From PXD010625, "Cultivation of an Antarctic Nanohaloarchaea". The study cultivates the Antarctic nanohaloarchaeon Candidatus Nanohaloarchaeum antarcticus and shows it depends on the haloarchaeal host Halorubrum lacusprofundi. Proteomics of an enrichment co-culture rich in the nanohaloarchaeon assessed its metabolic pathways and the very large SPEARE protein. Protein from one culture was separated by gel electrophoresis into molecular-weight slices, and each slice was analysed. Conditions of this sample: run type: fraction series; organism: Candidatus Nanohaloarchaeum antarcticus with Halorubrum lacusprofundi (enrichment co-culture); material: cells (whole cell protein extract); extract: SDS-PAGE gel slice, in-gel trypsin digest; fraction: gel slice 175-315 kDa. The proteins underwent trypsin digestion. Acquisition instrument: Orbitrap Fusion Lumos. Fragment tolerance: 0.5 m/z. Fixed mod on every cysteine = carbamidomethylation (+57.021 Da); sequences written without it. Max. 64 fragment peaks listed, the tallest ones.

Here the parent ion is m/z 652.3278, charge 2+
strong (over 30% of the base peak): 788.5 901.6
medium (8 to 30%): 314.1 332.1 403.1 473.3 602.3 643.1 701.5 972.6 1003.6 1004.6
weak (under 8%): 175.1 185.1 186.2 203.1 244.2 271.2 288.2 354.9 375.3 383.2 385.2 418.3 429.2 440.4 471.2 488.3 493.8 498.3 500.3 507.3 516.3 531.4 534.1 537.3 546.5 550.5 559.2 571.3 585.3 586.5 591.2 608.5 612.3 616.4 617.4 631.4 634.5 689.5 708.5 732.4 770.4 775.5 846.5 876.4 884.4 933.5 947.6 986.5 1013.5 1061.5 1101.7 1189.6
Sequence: DSEALSVEGLQR, 0.98
PTMs: none
Calculated monoisotopic mass: 1302.6416 Da
Precursor mass error: -0.4 ppm
Share of listed intensity explained: 60%
Cleavages seen: 7 of 11
Precursor neutral mass: 1302.641 Da
Explained peaks:
473.3,y4
602.3,y5
701.5,y6
788.5,y7
901.6,y8
972.6,y9
1101.7,y10
203.1,b2
332.1,b3
403.1,b4
516.3,b5
770.4,y7-H2O
185.1,b2-H2O
314.1,b3-H2O
385.2,b4-H2O
498.3,b5-H2O
375.3,a4
488.3,a5
643.1,parent-H2O++